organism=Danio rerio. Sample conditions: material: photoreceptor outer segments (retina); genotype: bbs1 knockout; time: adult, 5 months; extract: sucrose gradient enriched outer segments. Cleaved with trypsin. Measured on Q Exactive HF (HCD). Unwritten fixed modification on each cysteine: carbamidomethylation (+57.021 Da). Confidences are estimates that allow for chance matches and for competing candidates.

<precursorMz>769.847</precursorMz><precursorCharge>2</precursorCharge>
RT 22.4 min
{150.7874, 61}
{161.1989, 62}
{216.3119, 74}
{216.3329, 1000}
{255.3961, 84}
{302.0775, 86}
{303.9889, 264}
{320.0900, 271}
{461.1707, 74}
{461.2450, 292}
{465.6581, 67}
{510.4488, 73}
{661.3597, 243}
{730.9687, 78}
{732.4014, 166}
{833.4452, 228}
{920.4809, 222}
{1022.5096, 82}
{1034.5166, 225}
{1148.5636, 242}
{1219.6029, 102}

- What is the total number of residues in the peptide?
  Residue count: 15.

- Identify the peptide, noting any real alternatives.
  DGM[Oxidation]ANNSTASISQAR
Estimated probability: 0.99

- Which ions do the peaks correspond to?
  461.2450  y4
661.3597  y6
732.4014  y7
833.4452  y8
920.4809  y9
1034.5166  y10
1148.5636  y11
1219.6029  y12
320.0900  b3
302.0775  b3-H2O